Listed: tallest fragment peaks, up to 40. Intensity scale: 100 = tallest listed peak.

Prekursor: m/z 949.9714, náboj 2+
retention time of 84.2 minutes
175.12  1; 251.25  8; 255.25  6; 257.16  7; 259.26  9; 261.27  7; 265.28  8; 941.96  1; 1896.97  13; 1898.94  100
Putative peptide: [+304.2071]-QFLEC[+57.0215]AQNQSDVR
Confidence: 60%
Observed mass: 1897.928 Da
Fragment assignments: 175.12 (y(1)) | 257.16 (y(2)-NH3) | 1898.94 (p)

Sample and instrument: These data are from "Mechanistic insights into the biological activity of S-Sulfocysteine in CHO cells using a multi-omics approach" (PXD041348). The sample analysed here came from Cricetulus griseus. Conditions of this sample: run type: fraction series; strain: CHO-K1 GS; material: cells; extract: tryptic peptides, high pH reversed-phase fraction; fraction: fraction 2. The peptides result from digestion with trypsin. Instrument = timsTOF Pro.